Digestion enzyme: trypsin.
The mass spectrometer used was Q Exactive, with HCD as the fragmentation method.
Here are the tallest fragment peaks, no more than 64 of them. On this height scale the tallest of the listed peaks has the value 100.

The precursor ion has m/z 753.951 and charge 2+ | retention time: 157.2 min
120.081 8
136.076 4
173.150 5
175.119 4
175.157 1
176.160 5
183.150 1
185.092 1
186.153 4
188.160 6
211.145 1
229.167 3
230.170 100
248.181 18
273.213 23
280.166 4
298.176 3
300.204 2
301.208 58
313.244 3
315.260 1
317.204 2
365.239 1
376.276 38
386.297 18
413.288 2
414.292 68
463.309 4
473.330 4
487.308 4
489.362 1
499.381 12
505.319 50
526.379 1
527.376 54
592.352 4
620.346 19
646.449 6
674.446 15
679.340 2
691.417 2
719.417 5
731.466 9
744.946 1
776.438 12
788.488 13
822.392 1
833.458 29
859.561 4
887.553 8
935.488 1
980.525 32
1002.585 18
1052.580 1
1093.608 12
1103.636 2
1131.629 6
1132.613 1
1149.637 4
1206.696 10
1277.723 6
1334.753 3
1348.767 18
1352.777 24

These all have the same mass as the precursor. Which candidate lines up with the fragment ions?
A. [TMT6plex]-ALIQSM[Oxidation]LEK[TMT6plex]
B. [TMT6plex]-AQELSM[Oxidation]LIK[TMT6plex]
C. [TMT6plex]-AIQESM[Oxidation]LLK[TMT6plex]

Candidate A, [TMT6plex]-ALIQSM[Oxidation]LEK[TMT6plex].

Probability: 0.95
Fragment annotation: 376.276: y1, 505.319: y2, 980.525: y6, 1093.608: y7, 1206.696: y8, 301.208: b1, 414.292: b2, 527.376: b3, 1002.585: b7, 1131.629: b8, 487.308: y2-H2O, 273.213: a1, 386.297: a2, 499.381: a3, 1103.636: a8, 744.946: p-H2O(2+), 230.170: tag ion